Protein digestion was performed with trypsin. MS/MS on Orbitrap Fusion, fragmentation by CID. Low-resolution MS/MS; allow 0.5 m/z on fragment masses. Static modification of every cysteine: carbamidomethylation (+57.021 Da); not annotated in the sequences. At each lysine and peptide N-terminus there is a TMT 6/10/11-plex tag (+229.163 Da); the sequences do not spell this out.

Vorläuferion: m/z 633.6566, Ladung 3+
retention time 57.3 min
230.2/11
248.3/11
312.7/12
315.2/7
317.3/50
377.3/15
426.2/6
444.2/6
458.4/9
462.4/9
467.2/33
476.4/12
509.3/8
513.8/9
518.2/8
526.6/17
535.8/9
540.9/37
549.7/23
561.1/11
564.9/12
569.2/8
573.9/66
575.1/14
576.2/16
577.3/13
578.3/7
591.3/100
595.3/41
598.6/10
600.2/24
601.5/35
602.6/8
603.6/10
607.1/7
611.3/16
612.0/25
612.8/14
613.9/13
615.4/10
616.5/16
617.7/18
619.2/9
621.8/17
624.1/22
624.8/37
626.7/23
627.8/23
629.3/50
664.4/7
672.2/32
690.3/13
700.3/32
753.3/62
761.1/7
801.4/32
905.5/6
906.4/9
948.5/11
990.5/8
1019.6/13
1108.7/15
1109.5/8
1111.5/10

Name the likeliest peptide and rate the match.
1. AAHDEPTFTAPAQASR (high)

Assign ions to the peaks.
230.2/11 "none"
248.3/11 "none"
312.7/12 "b4++"
315.2/7 "none"
317.3/50 "none"
377.3/15 "b5++"
426.2/6 "b6++"
444.2/6 "y4-NH3"
458.4/9 "none"
462.4/9 "none"
467.2/33 "none"
476.4/12 "b7++"
509.3/8 "b3"
513.8/9 "none"
518.2/8 "none"
526.6/17 "none"
535.8/9 "none"
540.9/37 "b8-H2O++"
549.7/23 "b8++"
561.1/11 "none"
564.9/12 "y11-H2O++"
569.2/8 "none"
573.9/66 "y11++"
575.1/14 "none"
576.2/16 "none"
577.3/13 "none"
578.3/7 "none"
591.3/100 "b9-H2O++"
595.3/41 "none"
598.6/10 "none"
600.2/24 "b9++"
601.5/35 "none"
602.6/8 "none"
603.6/10 "none"
607.1/7 "none"
611.3/16 "y6-H2O"
612.0/25 "none"
612.8/14 "none"
613.9/13 "none"
615.4/10 "none"
616.5/16 "none"
617.7/18 "none"
619.2/9 "none"
621.8/17 "none"
624.1/22 "none"
624.8/37 "none"
626.7/23 "b10-H2O++"
627.8/23 "p-H2O+++"
629.3/50 "y6"
664.4/7 "none"
672.2/32 "none"
690.3/13 "none"
700.3/32 "y7"
753.3/62 "b5"
761.1/7 "none"
801.4/32 "y8"
905.5/6 "none"
906.4/9 "none"
948.5/11 "y9"
990.5/8 "none"
1019.6/13 "none"
1108.7/15 "none"
1109.5/8 "none"
1111.5/10 "none"

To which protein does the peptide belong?
Vacuolar protein sorting-associated protein vps13 (PAPYR_9287, A0ABQ8UCD0), residues 1717 to 1732.

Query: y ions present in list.
y6, y7, y8, y9 and y11.

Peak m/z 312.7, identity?
Ion b4++ is the peak at m/z 312.7: the first 4 residues (AAHD), charge 2+.